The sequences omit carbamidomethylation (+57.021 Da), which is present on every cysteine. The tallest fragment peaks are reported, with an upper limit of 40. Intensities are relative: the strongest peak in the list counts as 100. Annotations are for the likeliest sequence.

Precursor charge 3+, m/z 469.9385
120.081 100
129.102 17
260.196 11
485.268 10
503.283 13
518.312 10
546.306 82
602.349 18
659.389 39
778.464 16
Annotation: 120.081 imm(F), 129.102 y1-H2O, 260.196 y2, 485.268 y4-H2O, 503.283 y4, 518.312 a4, 546.306 b4, 602.349 y5, 659.389 b5
Peptide matches:
1. LRFEIFVENLK, near certain, 99%
Elemental formula: C67H106N16O17 | Calculated mass: 1406.7922 Da | Mass error: +1.1 ppm | Share of listed intensity explained: 95% | Cleavages seen: 5 of 10 | Protein match: Cysteine proteinase 3 (LOC101252200, A0A3Q7H8G2) | Neutral mass: 1406.794 Da | Order not fixed by the main ion series: L1-E4, E8-N9, L10-K11

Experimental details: The sample was sourced from Solanum lycopersicum. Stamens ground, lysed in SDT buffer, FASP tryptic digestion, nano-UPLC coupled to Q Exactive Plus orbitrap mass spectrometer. Sample conditions: strain: Micro-Tom; material: stamens from 10 mm floral buds. The digest was prepared with trypsin.